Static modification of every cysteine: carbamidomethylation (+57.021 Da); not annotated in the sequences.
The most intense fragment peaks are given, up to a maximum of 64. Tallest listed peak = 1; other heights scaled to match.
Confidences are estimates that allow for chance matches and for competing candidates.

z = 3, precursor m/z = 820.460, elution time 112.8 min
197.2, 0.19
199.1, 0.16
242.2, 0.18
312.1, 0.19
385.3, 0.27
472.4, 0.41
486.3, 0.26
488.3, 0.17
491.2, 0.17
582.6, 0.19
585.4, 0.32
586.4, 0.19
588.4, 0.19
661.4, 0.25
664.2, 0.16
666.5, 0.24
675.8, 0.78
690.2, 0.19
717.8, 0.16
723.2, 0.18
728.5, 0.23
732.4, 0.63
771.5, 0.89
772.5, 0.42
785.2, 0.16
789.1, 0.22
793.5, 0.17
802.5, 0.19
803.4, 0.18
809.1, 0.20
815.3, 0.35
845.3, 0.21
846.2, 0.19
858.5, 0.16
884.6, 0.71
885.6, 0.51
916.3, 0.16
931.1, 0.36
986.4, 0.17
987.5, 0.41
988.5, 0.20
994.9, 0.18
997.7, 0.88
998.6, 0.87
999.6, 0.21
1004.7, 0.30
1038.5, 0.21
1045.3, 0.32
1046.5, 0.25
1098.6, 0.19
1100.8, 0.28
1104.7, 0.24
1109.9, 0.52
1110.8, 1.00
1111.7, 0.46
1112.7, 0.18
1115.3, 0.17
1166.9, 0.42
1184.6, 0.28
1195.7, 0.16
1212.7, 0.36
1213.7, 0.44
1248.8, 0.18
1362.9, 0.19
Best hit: KLEDLEEQLNHLLLWLSPIR (0.99)
Modified residues: none
Calculated monoisotopic mass: 2458.3584 Da
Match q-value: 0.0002
Organism: Homo sapiens
Neutral mass: 2458.358 Da
Order not fixed by the main ion series: K1-L2, Q8-L9, P18-R20
Annotated peaks:
- y9, 1110.8
- y6, 771.5
- y8, 997.7
- b11 2+, 675.8
- y7, 884.6
- b12 2+, 732.4
- y18 2+, 1109.9
- y7 isotope, 885.6
- y9 isotope, 1111.7
- y6 isotope, 772.5
- y16 2+, 987.5
- y4, 472.4
- y15 2+, 931.1
- b10, 1212.7
- y5, 585.4
- y17 2+, 1045.3
- y18-H2O 2+, 1100.8
- y3, 385.3
- b4, 486.3
- b11-H2O 2+, 666.5
- b6, 728.5
- b14 2+, 845.3
- b17 2+, 1038.5
- y13 2+, 802.5
- b9, 1098.6
- b16 2+, 994.9
- b2, 242.2
- b12 3+, 488.3

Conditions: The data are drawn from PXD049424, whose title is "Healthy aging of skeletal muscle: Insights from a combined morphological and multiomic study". This one is from Homo sapiens. The digestion used trypsin. Fragmentation was carried out by HCD, with Orbitrap Fusion Lumos as the instrument. Fragment m/z values are accurate only to about 0.5.